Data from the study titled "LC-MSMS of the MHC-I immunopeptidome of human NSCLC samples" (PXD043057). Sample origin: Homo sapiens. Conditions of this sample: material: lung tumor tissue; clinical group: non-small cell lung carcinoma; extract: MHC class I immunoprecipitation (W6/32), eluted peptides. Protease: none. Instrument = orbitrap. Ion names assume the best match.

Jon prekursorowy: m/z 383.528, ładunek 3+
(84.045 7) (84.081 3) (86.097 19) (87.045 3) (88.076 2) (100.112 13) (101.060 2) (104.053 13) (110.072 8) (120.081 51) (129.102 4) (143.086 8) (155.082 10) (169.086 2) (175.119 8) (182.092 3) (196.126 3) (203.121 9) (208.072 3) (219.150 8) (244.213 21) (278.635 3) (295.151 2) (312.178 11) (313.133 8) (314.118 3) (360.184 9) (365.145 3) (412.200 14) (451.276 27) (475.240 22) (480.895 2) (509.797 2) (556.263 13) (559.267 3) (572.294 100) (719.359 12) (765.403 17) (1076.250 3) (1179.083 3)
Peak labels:
y1	175.119
y2	312.178
y3	475.240
y4	572.294
y5	719.359
y5++	360.184
y2-NH3	295.151
b2-H2O	182.092
b3-H2O	313.133
b3-NH3	314.118
b4-H2O	412.200
b5-H2O	559.267
immonium Q-NH3	84.045
immonium M	104.053
immonium H	110.072
immonium F	120.081
Peptide matches:
  QAMVFPYHR, confident, 99%
Calculated mass: 1147.5597 Da
Share of listed intensity explained: 60%
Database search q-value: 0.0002
Organism: Homo sapiens
Precursor neutral mass: 1147.562 Da
Order not fixed by the main ion series: Q1-V4